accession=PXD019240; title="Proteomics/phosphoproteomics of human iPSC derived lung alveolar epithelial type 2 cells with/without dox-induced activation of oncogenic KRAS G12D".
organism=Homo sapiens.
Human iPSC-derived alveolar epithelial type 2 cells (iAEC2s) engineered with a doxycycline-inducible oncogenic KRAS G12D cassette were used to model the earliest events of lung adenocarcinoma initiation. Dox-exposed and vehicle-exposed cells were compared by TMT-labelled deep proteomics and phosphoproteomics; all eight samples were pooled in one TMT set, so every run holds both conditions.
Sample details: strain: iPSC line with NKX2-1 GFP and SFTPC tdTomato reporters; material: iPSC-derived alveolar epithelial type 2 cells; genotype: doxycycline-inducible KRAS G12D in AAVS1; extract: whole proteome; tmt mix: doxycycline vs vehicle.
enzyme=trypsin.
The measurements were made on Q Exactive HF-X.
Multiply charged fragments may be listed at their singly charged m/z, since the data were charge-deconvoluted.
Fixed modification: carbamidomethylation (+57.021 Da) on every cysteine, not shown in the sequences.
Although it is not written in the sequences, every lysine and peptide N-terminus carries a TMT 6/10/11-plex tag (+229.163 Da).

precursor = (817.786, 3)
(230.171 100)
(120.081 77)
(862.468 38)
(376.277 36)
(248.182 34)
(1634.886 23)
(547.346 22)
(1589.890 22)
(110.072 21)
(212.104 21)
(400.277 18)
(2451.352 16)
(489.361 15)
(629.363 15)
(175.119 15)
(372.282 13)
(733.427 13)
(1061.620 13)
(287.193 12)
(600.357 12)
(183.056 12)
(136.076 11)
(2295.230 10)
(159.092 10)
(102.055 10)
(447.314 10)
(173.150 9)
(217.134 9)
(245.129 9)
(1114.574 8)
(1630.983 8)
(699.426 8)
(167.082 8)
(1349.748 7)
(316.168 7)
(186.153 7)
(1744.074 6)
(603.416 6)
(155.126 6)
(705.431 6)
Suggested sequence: GIFWEPFANVTVEEAKR
Probability: 0.99
Formula: C109[13C]8H177N25[15N]2O30
Calculated monoisotopic mass: 2450.3364 Da
Backbone bonds with an ion: 8 of 16
Source protein: FIGNL1-interacting regulator of recombination and mitosis (FIRRM, Q9NSG2)
Measured neutral mass: 2450.336 Da
Stretches of unproven order: P6-V10, T11-E14, A15-K16
Matched peaks: y1+ (175.119), y3+ (603.416), y7+ (1061.620), y12+ (1589.890), b1+ (287.193), b2+ (400.277), b3+ (547.346), b4+ (733.427), b5+ (862.468), a2+ (372.282), a4+ (705.431), p+ (2451.352), PFA internal (316.168), imm. E (102.055), imm. F (120.081), imm. W (159.092), intact tag (230.171)